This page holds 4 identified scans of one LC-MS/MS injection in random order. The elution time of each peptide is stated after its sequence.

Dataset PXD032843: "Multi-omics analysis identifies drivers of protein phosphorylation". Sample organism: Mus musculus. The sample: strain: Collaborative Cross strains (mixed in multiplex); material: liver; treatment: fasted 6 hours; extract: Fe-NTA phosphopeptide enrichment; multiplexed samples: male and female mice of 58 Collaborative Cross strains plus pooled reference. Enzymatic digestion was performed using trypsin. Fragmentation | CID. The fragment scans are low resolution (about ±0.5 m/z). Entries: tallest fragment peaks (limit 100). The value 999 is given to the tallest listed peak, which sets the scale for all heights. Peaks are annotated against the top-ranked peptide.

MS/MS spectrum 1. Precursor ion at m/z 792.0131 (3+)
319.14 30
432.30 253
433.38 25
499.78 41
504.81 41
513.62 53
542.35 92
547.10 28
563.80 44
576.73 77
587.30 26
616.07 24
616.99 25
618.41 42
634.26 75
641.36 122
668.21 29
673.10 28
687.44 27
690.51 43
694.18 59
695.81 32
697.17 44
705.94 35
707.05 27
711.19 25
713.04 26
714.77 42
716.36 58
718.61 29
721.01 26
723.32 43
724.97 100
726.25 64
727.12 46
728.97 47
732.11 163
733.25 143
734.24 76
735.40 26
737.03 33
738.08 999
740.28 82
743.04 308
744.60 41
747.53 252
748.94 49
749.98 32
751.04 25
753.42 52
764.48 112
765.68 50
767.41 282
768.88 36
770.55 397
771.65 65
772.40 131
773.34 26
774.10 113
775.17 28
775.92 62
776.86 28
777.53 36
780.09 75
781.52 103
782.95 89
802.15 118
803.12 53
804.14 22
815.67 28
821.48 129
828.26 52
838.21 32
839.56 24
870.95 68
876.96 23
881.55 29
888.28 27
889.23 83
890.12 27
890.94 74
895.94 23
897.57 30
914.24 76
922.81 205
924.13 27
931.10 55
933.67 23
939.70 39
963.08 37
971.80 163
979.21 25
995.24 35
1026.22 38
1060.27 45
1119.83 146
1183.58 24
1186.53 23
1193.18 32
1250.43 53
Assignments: 319.14: y3, 432.30: y4, 547.10: y5, 634.26: y6, 995.24: y9, 743.04: y13++, 889.23: b6, 542.35: b8++, 821.48: b12++, 971.80: b15++, 738.08: y14-H3PO4++, 576.73: b9-H3PO4++, 641.36: b10-H3PO4++, 714.77: b11-H3PO4++, 772.40: b12-H3PO4++, 922.81: b15-H3PO4++, 802.15: b5 or y15-H3PO4++, 433.38: y4 isotope, 890.12: b6 isotope
ID: (tmt)-IC(cam)IGESHGS(ph)EM(ox)DVSDLGSR - 0.98
tR = 68.0 min

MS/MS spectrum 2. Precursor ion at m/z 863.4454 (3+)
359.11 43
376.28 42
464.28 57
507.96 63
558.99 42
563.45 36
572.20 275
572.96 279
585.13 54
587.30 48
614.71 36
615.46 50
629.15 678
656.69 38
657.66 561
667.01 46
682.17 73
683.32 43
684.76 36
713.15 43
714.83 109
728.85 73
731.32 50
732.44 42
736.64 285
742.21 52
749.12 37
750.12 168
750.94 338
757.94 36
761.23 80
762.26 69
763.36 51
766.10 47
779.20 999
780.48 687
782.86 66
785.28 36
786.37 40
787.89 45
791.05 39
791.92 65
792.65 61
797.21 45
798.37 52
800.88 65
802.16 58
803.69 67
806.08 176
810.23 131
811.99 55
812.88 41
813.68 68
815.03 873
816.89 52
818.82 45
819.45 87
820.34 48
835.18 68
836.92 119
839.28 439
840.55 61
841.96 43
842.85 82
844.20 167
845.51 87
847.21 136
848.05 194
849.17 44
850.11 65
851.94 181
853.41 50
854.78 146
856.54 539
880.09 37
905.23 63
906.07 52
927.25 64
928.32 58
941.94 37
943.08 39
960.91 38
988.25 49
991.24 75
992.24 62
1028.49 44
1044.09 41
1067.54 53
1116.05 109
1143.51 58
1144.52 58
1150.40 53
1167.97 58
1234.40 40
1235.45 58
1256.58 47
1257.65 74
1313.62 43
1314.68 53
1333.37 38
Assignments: 359.11: y3, 779.20: y7, 587.30: b1, 572.20: b7++, 629.15: b8++, 657.66: b9++, 815.03: b11++, 1116.05: b16++, 806.08: b11-H2O++, 856.54: b12-H3PO4++
ID: (tmt)-K(tmt)GSPVSEIGWET(ph)PPPESPR - 0.99
tR = 86.9 min

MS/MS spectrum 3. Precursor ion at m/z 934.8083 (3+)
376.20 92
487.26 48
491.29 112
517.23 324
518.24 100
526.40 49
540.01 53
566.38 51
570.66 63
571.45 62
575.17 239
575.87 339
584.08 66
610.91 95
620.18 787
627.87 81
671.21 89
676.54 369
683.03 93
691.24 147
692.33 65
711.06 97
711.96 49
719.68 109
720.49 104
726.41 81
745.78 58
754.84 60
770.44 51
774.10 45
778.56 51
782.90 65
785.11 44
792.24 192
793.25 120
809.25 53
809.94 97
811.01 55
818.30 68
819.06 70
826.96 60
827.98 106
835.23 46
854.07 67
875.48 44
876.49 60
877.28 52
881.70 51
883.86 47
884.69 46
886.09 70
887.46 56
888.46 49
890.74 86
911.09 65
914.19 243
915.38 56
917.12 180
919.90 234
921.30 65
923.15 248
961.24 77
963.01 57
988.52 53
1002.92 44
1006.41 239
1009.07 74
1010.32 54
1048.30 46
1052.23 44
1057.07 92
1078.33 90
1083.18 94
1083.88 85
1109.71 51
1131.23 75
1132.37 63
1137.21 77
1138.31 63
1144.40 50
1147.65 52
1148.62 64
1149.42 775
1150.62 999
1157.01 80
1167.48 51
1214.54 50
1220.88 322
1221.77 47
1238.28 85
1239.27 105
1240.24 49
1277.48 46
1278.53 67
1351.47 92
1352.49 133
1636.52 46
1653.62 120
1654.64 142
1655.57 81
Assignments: 376.20: y1, 491.29: y2, 620.18: y3, 691.24: y4, 792.24: y5, 1149.42: y8, 575.17: y8++, 1277.48: y9, 683.03: y10++, 726.41: y11++, 782.90: y12++, 854.07: y14++, 963.01: y16++, 517.23: b3, 1167.48: b9, 1351.47: b11, 676.54: b11++, 719.68: b12++, 1653.62: b14, 1006.41: b17++, 1078.33: b8-H2O, 671.21: b12-H3PO4++, 826.96: b15-H3PO4++, 1083.18: b19-H2O++, 518.24: b3 isotope, 692.33: y4 isotope, 793.25: y5 isotope, 1654.64: b14 isotope
ID: (tmt)-SSLPS(ph)PMSAALSSQPLFTAEDK(tmt) - 0.90; alternatively (tmt)-SSLPSPMS(ph)AALSSQPLFTAEDK(tmt) - 0.05
Too few site-determining ions to place the modification firmly.
tR = 168.6 min

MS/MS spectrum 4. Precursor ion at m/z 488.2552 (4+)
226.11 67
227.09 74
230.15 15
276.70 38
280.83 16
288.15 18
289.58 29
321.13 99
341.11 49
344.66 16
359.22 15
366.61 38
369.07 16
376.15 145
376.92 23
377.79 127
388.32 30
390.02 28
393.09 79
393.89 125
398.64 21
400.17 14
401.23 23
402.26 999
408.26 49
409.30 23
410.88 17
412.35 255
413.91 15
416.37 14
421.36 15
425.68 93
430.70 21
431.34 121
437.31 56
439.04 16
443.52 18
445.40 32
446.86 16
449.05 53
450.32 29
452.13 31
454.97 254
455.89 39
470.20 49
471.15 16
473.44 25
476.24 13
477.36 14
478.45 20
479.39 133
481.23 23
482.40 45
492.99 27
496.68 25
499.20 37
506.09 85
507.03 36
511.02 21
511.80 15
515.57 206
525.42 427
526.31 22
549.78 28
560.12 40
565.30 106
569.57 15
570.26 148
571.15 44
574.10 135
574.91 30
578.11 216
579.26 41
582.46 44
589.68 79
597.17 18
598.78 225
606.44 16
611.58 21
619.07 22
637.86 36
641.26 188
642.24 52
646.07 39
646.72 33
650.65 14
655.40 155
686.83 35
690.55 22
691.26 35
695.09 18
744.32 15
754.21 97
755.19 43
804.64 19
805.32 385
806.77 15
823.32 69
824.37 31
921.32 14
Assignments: 376.15: y1, 578.11: y3, 402.26: y5++, 515.57: y7++, 598.78: y8++, 655.40: y9++, 499.20: b3, 570.26: b4, 641.26: b5, 321.13: b5++, 377.79: b6++, 481.23: b3-H2O, 412.35: b7-H3PO4++, 525.42: b9-H3PO4++, 565.30: b9-H2O++, 574.10: b9++ or b10-H3PO4++, 571.15: b4 isotope, 579.26: y3 isotope, 642.24: b5 isotope
ID: (tmt)-APTAALS(ph)PEPQDSK(tmt) - 0.99
tR = 57.2 min